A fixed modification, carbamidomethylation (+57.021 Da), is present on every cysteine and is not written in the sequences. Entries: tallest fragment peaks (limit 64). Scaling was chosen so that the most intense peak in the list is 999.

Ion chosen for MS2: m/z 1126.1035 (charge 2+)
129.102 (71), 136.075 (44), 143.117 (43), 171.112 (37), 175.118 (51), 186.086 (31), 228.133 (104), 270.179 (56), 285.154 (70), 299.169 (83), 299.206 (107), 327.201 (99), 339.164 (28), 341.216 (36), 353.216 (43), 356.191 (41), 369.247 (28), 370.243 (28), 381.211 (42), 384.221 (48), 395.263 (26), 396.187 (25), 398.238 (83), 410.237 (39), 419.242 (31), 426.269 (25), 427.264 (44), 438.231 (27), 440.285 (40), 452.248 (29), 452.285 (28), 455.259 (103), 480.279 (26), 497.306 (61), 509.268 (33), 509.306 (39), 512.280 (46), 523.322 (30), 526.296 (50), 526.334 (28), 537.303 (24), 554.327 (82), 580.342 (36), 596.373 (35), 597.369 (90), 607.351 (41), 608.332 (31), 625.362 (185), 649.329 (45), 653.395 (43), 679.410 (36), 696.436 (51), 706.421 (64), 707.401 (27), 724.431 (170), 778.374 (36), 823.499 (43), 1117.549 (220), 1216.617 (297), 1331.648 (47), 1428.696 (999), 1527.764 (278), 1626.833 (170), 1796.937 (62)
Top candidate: AVGVQGLVVPDVPLEETEMLR [0.99]
Mods: none
Formula: C99H167N25O32S
Calculated mass: 2250.1930 Da
Backbone bonds with an ion: 15 of 20
Measured neutral mass: 2250.192 Da
Ion assignments:
143.12  a2
171.11  b2
175.12  y1
186.09  QG internal
228.13  b3
270.18  GLV internal
285.15  GVQ internal
299.17  QGL internal
299.21  a4
327.20  b4
369.25  GLVV internal
384.22  VGVQ internal
398.24  VQGL internal
419.24  y3
427.26  a5
438.23  b5-NH3
455.26  b5
512.28  b6
597.37  a7
607.35  b7-H2O
608.33  b7-NH3
625.36  b7
649.33  y5
696.44  a8
706.42  b8-H2O
707.40  b8-NH3
724.43  b8
778.37  y6
823.50  b9
1117.55  y9
1216.62  y10
1331.65  y11
1428.70  y12
1527.76  y13
1626.83  y14
1796.94  y16

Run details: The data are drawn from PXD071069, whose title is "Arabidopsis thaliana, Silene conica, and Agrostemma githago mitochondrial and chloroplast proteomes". The study asks how loss of mitochondrial tRNA and ribosomal protein genes has reshaped the mitochondrial translation machinery, by comparing proteomes of purified mitochondria, purified chloroplasts and total leaf tissue across flowering plants with different mitochondrial gene content. Two biological replicates were taken per species and sample type. This subset holds the Arabidopsis thaliana purified chloroplast replicates. Recorded for this sample: organism: Arabidopsis thaliana; strain: Col-0; material: purified chloroplasts from rosette leaves; time: about 9 weeks after sowing; medium: potting mix, short day (10 h light); extract: PreOmics iST lysis, S-trap tryptic digest. The protease used was trypsin. The measurements used Q Exactive HF as the mass spectrometer and HCD for fragmentation.